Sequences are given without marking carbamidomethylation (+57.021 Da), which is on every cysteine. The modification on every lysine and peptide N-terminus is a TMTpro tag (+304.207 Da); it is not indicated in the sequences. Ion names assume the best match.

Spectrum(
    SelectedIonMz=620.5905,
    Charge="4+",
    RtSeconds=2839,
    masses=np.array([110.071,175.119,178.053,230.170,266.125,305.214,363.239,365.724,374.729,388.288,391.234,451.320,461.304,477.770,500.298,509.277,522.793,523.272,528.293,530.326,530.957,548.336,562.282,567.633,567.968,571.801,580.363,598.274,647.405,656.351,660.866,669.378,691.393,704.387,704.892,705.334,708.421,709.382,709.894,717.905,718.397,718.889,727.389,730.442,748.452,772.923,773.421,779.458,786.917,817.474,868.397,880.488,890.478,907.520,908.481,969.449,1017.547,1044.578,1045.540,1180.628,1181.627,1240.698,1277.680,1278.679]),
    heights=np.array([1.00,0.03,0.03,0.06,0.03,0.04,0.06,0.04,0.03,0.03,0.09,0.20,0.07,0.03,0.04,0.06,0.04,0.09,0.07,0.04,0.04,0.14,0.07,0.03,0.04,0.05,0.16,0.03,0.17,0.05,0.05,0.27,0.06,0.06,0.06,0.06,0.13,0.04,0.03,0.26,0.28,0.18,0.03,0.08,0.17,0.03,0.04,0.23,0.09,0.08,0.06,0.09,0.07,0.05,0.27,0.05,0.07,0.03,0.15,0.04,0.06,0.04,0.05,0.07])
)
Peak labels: 110.071 immonium H | 669.378 y9^2 | 908.481 b6 | 717.905 y10^2 | 779.458 y4 | 451.320 y1 | 748.452 b5 | 647.405 b4 | 580.363 y2 | 1045.540 b7 | 548.336 b3 | 708.421 y3 | 523.272 b7^2 | 391.234 int. PPPV | 880.488 a6 | 786.917 b12^2 | 730.442 b5-H2O | 890.478 b6-H2O | 1017.547 a7 | 461.304 b2 | 528.293 int. PPPVH | 691.393 y3-NH3 | 907.520 y5 | 656.351 int. PPPVHQ | 571.801 b8^2 | 660.866 y9-NH3^2 | 530.326 b3-H2O | 305.214 whole tag | 567.968 b13^3 M+1 | 709.382 b11-H2O^2 | 1240.698 y8 | 522.793 y6^2 | 567.633 b13^3 | 1044.578 y6 | 266.125 int. HQ
Possible identities:
  GVSVTCHPPPVHQAQEK (99%)
PTMs: only the fixed ones
Elemental formula: C96[13C]14H177N27[15N]4O31S
Monoisotopic mass: 2478.3299 Da
Precursor mass error: +1.2 ppm
Bond coverage: 14 of 16
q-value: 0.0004
Source protein: 3'-5' exoribonuclease HELZ2 (Helz2, E9QAM5)
Location: 408-424

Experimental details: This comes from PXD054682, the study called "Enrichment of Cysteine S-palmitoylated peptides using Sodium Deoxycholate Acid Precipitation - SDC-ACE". Species in the dataset: Acyrthosiphon pisum and Mus musculus. Conditions of this sample: material: tissue membrane protein fraction (pooled TMT mix of six tissues); tmt channels: kidney, heart, brain, liver, brown adipose tissue, white adipose tissue (2 replicates each), tissue mixture; extract: SDC-ACE enriched de-palmitoylated peptides; method: TMTpro labelling, high pH RP fractionation, Orbitrap Exploris 480, HCD; fraction: high pH fraction 04. Digestion: trypsin. Acquired with HCD fragmentation.